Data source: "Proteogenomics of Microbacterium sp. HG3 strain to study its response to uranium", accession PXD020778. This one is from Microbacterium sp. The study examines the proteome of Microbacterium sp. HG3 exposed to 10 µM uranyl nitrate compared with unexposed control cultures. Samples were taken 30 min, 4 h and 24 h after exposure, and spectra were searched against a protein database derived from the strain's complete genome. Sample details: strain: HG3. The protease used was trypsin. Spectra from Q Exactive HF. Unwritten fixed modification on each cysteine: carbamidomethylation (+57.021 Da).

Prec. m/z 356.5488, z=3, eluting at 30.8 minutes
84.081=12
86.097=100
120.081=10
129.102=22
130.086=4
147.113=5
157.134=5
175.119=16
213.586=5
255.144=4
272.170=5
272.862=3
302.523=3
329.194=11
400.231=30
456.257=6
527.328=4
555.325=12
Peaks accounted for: 86.097 (imm(L/I)), 157.134 (a2), 175.119 (y1), 255.144 (y2-17), 272.170 (y2), 329.194 (y3), 400.231 (y4), 456.257 (b4), 527.328 (a5), 555.325 (b5)
Rank 1: ALRDVLAGPR
Chance of being right: 0.99
Precursor mass error: -0.1 ppm | Bonds covered: 6 of 9 | Precursor neutral mass: 1066.625 Da | Order taken from the database: A1-D4